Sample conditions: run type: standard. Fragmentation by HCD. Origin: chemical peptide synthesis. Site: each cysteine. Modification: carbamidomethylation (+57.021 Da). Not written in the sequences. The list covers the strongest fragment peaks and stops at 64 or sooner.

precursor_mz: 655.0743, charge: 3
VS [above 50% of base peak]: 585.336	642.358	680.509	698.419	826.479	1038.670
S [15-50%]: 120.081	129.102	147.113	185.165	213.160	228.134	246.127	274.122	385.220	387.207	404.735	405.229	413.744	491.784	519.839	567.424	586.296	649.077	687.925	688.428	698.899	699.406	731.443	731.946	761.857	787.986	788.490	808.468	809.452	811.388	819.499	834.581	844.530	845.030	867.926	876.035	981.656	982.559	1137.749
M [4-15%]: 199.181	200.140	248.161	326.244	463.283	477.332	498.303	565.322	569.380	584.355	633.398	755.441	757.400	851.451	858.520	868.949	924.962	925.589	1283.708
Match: VLLKLLPGFGVQLSLHTK
Confidence in the match: 99%
Modified residues: none | Theoretical neutral mass: 1962.2030 Da | Intensity explained: 71% | Bond coverage: 15 of 17 | Residues whose order the peaks leave open: V1-L2, P7-G8
Identified fragments:
| m/z | ion |
|---|---|
| 826.48 | y(7) |
| 1038.67 | b(10) |
| 698.42 | y(6) |
| 642.36 | y(12)++ |
| 585.34 | y(5) |
| 680.51 | b(6) |
| 876.04 | y(16)++ |
| 649.08 | parent-H2O+++ |
| 809.45 | y(7)-NH3 |
| 185.17 | a(2) |
| 519.84 | b(10)++ |
| 213.16 | b(2) |
| 228.13 | internal VQ |
| 120.08 | Imm-F |
| 1137.75 | b(11) |
| 834.58 | b(8) |
| 982.56 | y(9) |
| 129.10 | y(1)-H2O |
| 819.50 | y(15)++ |
| 981.66 | b(9) |
| 699.41 | y(13)++ 13C |
| 405.23 | y(7)-NH3++ |
| 385.22 | y(3) |
| 404.74 | y(7)-H2O++ |
| 698.90 | y(13)++ |
| 413.74 | y(7)++ |
| 586.30 | internal PGFGVQ |
| 491.78 | y(9)++ |
| 567.42 | b(5) |
| 147.11 | y(1) |
| 808.47 | y(7)-H2O |
| 755.44 | y(14)++ |
| 569.38 | b(11)++ |
| 248.16 | y(2) |
| 498.30 | y(4) |
| 1283.71 | y(12) |
| 463.28 | y(8)++ |
| 584.36 | y(16)+++ |
| 565.32 | y(10)++ |
| 858.52 | b(16)++ |
| 200.14 | internal VQ-CO |
| 633.40 | b(12)++ |
| 326.24 | b(3) |